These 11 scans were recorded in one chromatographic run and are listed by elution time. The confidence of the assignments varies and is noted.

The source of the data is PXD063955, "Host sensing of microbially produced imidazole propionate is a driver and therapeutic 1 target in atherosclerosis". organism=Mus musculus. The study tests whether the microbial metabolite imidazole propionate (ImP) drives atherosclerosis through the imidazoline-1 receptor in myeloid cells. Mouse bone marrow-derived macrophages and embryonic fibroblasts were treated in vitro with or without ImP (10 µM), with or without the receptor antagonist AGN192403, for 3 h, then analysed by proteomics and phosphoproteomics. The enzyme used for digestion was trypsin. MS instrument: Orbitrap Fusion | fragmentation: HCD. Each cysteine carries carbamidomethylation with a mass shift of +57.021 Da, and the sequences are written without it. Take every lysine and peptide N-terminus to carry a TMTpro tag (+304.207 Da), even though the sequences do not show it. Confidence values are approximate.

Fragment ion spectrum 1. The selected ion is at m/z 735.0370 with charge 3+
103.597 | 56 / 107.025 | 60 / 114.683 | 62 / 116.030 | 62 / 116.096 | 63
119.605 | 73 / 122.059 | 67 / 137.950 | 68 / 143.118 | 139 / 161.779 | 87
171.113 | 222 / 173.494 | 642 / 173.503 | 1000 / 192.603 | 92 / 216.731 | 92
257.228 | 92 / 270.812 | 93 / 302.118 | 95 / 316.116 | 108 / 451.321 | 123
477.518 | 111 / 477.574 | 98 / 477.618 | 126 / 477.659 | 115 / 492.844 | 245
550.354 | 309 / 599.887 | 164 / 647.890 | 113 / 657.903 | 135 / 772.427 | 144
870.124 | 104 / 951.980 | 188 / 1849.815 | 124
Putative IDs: unknown
Measured neutral mass: 2202.089 Da

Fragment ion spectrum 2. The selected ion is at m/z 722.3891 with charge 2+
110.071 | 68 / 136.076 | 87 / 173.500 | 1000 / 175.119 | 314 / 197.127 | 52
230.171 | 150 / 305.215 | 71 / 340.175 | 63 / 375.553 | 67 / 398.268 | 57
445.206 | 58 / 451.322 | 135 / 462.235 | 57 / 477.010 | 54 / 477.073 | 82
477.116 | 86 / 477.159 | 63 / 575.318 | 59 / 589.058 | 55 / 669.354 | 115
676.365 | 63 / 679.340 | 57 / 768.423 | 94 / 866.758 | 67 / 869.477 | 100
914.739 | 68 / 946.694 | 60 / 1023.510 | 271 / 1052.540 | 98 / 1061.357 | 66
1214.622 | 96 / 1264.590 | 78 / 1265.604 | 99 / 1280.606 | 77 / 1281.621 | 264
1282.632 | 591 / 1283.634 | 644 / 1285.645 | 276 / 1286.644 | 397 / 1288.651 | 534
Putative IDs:
- SYNVTIGTER	0.90
Modifications: only the fixed ones
Error: -3.7 ppm
Backbone bonds with an ion: 6 of 9
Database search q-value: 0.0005
Measured neutral mass: 1442.764 Da
What each peak is:
175.119,y1+
462.235,y4+
575.318,y5+
676.365,y6+
1052.540,y9+
669.354,b3+
768.423,b4+
869.477,b5+
445.206,y4-NH3+
136.076,immonium Y
305.215,intact tag

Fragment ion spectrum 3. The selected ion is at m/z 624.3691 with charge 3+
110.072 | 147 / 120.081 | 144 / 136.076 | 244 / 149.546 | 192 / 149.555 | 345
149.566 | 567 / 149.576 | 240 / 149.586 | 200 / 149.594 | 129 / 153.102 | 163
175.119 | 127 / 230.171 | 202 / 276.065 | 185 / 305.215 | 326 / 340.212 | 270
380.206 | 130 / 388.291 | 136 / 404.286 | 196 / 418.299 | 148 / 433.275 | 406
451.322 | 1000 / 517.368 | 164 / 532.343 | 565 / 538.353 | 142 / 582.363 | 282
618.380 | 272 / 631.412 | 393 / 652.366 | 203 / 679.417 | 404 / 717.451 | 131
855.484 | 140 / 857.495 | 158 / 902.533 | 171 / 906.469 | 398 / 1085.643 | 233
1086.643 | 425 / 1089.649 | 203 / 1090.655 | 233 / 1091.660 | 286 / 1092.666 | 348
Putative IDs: none found
Measured neutral mass: 1870.085 Da

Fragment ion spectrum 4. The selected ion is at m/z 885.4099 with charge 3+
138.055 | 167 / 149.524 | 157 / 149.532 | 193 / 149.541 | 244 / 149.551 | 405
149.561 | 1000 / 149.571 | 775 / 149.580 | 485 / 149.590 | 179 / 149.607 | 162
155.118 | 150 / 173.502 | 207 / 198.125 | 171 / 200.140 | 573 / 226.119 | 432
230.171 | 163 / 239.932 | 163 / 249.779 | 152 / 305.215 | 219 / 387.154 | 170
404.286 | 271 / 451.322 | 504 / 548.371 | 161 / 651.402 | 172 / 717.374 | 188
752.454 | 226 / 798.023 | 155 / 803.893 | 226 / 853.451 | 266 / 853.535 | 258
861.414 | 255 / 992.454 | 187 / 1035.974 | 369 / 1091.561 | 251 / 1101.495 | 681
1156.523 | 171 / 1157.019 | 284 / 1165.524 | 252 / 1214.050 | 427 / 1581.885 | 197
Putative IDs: none found
Measured neutral mass: 2653.208 Da

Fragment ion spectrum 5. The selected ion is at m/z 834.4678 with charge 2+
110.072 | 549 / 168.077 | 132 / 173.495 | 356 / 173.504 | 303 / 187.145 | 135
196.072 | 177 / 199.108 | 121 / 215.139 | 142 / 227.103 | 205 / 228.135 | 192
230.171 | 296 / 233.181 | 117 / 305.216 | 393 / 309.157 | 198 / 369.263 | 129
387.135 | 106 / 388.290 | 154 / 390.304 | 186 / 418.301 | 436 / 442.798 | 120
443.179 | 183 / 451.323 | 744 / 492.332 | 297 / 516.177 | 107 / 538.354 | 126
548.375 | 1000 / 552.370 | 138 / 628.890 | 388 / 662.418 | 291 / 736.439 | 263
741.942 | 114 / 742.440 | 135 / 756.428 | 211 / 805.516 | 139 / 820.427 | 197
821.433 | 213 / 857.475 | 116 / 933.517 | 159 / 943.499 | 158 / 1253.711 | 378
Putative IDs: unknown
Measured neutral mass: 1666.921 Da

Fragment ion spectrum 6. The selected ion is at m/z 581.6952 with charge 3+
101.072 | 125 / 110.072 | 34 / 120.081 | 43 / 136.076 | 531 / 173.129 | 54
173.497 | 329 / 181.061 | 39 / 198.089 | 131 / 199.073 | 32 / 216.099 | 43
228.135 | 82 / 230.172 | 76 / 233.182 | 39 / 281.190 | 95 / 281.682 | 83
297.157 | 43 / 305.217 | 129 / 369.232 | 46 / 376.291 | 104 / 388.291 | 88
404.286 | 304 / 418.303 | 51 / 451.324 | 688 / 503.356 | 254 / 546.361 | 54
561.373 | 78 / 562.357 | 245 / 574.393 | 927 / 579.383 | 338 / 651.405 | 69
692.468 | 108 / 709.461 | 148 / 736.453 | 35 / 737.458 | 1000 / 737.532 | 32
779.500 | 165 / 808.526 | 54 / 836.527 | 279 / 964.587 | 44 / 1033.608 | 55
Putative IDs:
- VVAYVQSLQK	0.99
Modifications: only the fixed ones
Error: +2.9 ppm
Backbone bonds with an ion: 9 of 9
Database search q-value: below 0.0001
Measured neutral mass: 1742.064 Da
What each peak is:
451.324,y1+
579.383,y2+
692.468,y3+
779.500,y4+
404.286,b1+
503.356,b2+
574.393,b3+
737.458,b4+
836.527,b5+
964.587,b6+
561.373,y2-H2O+
562.357,y2-NH3+
281.682,y2-NH3++
1033.608,b7-H2O+
376.291,a1+
709.461,a4+
808.526,a5+
198.089,int(QS-H2O)
216.099,int(QS)
228.135,int(VQ)
101.072,immonium Q
136.076,immonium Y
305.217,intact tag

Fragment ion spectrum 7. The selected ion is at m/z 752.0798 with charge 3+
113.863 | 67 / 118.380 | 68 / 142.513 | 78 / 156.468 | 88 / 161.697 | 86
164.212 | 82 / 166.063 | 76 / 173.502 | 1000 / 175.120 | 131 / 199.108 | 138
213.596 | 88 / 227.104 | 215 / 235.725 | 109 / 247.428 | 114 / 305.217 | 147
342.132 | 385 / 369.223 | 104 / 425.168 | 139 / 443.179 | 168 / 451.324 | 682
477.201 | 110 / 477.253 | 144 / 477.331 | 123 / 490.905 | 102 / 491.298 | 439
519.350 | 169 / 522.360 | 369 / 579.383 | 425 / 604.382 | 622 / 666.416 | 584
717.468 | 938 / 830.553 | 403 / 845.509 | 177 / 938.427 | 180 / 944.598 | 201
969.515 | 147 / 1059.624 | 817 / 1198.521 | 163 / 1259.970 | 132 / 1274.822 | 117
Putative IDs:
- WLLLNDPEDTSSGAK	0.99
Modifications: only the fixed ones
Error: +1.7 ppm
Backbone bonds with an ion: 10 of 14
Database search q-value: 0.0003
Measured neutral mass: 2253.218 Da
What each peak is:
451.324,y1+
522.360,y2+
579.383,y3+
666.416,y4+
491.298,b1+
604.382,b2+
717.468,b3+
830.553,b4+
944.598,b5+
1059.624,b6+
199.108,int(PE-CO)
227.104,int(PE)
342.132,int(DPE)
443.179,int(PEDT)
305.217,intact tag

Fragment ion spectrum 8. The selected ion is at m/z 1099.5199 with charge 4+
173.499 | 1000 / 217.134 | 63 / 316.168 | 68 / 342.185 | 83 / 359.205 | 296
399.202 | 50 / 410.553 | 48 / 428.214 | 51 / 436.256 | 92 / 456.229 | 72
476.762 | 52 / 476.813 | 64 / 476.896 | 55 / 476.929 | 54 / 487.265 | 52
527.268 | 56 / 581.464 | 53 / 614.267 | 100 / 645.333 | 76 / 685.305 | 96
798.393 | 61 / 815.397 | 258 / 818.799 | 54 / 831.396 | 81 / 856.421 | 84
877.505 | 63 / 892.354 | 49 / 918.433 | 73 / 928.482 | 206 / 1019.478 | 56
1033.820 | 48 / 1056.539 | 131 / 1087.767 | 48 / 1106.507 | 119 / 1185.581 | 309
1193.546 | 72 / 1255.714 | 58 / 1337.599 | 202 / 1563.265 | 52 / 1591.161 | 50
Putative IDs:
- MYTDIQEPMLNAAQEQFGGNPFATVGSSSTSGEGTQPSR	0.90
Modifications: only the fixed ones
Error: +2.6 ppm
Backbone bonds with an ion: 14 of 38
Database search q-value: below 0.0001
Measured neutral mass: 4394.050 Da
What each peak is:
359.205,y3+
487.265,y4+
645.333,y6+
831.396,y8+
918.433,y9+
1019.478,y10+
1106.507,y11+
1193.546,y12+
1337.599,y14+
436.256,b1+
815.397,b4+
928.482,b5+
1056.539,b6+
1185.581,b7+
316.168,int(PFA)
342.185,int(PML)
456.229,int(PMLN)
527.268,int(PMLNA)

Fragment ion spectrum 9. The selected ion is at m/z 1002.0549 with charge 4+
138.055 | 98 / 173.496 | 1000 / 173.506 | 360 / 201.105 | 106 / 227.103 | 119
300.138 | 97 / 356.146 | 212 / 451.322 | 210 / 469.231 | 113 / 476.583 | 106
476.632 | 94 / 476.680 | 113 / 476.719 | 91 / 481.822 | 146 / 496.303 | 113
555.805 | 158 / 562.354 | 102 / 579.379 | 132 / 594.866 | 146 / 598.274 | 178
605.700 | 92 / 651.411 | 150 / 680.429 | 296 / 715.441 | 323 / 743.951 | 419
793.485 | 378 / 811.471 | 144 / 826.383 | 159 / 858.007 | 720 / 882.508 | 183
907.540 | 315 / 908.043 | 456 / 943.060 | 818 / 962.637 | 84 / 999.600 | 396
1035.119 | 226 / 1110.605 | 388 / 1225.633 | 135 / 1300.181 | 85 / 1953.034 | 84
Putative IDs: no reliable match
Measured neutral mass: 4004.190 Da

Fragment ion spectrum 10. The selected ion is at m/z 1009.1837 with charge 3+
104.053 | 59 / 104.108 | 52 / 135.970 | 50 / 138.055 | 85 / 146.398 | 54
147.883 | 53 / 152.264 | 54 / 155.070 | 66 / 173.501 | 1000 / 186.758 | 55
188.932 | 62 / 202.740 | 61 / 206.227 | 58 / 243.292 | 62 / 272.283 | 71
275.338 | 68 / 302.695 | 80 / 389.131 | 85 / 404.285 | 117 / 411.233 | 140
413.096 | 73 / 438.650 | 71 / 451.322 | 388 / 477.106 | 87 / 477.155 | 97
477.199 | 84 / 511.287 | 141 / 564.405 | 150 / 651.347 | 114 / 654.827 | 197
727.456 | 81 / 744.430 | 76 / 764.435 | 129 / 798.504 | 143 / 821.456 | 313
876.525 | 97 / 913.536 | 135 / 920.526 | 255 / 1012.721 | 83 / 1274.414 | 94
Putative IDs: not identified
Measured neutral mass: 3024.529 Da
Several fragments fit a peptide of similar m/z: VSCLGVTDDGMAVATGSWDSFLK/3 at m/z 1008.84, with y1+ 451.322, y2+ 564.405, b3+ 651.347, b4+ 764.435, y4+ 798.504, b5+ 821.456, y5+ 913.536, b6+ 920.526

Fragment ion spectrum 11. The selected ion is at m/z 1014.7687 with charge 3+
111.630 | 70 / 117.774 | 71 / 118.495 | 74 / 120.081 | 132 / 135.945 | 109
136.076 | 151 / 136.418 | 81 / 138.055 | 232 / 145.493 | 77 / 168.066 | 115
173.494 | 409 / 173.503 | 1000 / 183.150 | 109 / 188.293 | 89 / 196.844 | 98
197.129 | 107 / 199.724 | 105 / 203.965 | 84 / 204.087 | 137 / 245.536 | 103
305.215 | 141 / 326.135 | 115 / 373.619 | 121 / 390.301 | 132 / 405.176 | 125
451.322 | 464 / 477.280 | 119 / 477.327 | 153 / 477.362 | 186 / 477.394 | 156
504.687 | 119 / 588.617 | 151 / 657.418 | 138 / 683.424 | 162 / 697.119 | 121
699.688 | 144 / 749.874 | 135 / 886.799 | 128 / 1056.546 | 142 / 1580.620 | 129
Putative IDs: no confident match
Measured neutral mass: 3041.284 Da